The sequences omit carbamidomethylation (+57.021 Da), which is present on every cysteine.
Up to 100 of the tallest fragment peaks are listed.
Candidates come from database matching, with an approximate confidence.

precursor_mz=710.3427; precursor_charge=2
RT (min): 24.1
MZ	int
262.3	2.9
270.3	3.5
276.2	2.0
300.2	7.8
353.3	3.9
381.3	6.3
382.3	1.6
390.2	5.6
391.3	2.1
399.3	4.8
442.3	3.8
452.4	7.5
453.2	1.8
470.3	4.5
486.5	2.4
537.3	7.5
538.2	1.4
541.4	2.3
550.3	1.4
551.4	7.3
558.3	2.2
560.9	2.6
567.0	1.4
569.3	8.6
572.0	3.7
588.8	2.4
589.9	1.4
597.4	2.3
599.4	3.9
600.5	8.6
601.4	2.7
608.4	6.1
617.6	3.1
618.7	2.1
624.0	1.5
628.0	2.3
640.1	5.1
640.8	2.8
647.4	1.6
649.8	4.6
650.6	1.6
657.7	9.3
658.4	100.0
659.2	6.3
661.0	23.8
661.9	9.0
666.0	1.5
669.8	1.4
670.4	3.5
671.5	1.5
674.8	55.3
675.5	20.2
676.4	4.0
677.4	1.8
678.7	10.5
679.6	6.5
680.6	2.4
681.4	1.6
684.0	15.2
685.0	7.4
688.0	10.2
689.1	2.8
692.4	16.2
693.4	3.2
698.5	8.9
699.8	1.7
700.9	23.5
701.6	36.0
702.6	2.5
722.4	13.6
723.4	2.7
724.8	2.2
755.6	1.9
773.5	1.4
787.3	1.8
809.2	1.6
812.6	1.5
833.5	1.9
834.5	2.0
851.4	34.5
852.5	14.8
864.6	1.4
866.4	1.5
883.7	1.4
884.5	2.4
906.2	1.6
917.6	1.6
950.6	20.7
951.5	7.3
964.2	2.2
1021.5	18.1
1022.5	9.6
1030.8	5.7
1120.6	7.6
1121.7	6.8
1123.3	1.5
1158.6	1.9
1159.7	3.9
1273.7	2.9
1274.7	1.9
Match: EGIVAVENAM[+15.9949]GADK - secure, 99%
PTMs: oxidation on M10 | Formula: C58H98N16O23S | Theoretical neutral mass: 1418.6711 Da | Error: -0.2 ppm | Matched intensity: 36% | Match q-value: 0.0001 | Stretches of unproven order: E1-I3, G11-A12, D13-K14
Fragment annotation:
| m/z | ion |
|---|---|
| 262.3 | y2 |
| 390.2 | y4 |
| 537.3 | y5 |
| 608.4 | y6 |
| 722.4 | y7 |
| 851.4 | y8 |
| 950.6 | y9 |
| 1021.5 | y10 |
| 1120.6 | y11 |
| 560.9 | y11++ |
| 300.2 | b3 |
| 399.3 | b4 |
| 470.3 | b5 |
| 569.3 | b6 |
| 698.5 | b7 |
| 1158.6 | b12 |
| 381.3 | b4-H2O |
| 452.4 | b5-H2O |
| 551.4 | b6-H2O |
| 442.3 | a5 |
| 541.4 | a6 |
| 670.4 | a7 |
| 701.6 | precursor-H2O++ |
| 382.3 | b4-H2O M+1 |
| 453.2 | b5-H2O M+1 |
| 538.2 | y5 M+1 |
| 723.4 | y7 M+1 |
| 852.5 | y8 M+1 |
| 951.5 | y9 M+1 |
| 1022.5 | y10 M+1 |

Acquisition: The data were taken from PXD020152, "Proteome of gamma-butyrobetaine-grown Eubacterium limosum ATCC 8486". Species sampled: Eubacterium limosum. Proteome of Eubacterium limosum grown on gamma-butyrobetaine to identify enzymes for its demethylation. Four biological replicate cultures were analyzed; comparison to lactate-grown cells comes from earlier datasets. Sample conditions: strain: ATCC 8486; genome: CP019962.1; material: cells; treatment: gamma-butyrobetaine as growth substrate; dose: 50 mM; medium: defined anaerobic low salt medium. The digest was prepared with trypsin. Analysis was carried out on Orbitrap Fusion. MS2 resolution: low (0.5 m/z tolerance).